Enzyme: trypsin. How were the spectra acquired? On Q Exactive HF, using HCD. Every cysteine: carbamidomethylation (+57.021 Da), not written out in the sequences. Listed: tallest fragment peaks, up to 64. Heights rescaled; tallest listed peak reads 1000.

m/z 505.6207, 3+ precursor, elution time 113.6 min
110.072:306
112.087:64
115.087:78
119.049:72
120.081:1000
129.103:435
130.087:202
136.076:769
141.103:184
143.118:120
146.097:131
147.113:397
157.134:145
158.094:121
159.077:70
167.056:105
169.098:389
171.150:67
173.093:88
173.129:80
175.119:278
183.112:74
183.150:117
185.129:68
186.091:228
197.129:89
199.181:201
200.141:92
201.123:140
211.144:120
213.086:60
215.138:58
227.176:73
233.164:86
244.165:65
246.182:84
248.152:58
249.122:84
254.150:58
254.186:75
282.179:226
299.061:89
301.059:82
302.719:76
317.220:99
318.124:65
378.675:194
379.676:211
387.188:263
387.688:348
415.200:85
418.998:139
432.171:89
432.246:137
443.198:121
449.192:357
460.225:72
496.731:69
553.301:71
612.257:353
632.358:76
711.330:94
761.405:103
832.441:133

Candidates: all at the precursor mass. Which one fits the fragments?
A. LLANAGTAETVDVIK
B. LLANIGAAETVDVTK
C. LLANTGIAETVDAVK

Answer: C

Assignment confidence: 0.99
Fragment annotation:
y1-H2O+	129.103
y1-NH3+	130.087
y1+	147.113
a2+	199.181
b2+	227.176
y2+	246.182
y3+	317.220
y4+	432.246
b6-NH3+	553.301
y6+	632.358
y7+	761.405
y8+	832.441